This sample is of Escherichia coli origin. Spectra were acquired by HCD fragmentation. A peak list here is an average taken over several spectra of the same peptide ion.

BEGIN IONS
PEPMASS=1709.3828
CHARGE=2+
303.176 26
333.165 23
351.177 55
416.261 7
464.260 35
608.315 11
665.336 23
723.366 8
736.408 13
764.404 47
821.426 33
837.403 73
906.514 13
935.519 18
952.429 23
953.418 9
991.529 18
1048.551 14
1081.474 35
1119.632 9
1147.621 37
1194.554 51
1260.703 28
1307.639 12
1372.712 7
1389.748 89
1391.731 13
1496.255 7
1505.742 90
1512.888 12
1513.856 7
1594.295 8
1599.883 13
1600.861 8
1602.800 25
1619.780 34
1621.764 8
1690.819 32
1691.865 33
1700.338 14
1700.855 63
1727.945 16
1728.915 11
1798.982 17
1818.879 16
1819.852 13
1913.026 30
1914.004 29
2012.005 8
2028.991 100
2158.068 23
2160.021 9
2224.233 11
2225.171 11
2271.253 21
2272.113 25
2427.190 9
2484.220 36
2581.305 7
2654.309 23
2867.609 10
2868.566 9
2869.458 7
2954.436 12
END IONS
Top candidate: NVHLSGGVGIGGVLEPLQANPTIIEDNC(cam)FIGAR (confident, 99%)
PTMs: carbamidomethylation on C28
Theoretical neutral mass: 3416.7511 Da
Explained intensity: 70%
Bonds covered: 23 of 32
Source protein: 2,3,4,5-tetrahydropyridine-2,6-dicarboxylate N-succinyltransferase (dapD, P0A9D8)
Organism: Escherichia coli
Marked peaks: y13 (1505.742); b15 (1389.748); y7 (837.403); p-17^2 (1700.855); b3 (351.177); y10 (1194.554); b8 (764.404); b13 (1147.621); b4 (464.260); y9 (1081.474); y14 (1619.780); b9 (821.426); y15 (1690.819); b20 (1913.026); b20+i (1914.004); b14 (1260.703); y3 (303.176); y8 (952.429); b7 (665.336); b3-18 (333.165); y19 (2158.068); b11 (991.529); b19 (1798.982); b18 (1727.945); y16 (1818.879); b12 (1048.551); b17 (1599.883); y16+i (1819.852); a8 (736.408); y11 (1307.639); b6 (608.315); y8+i (953.418); a13 (1119.632); y18-17 (2012.005); y6 (723.366); b17+i (1600.861); b15-17 (1372.712); y4 (416.261)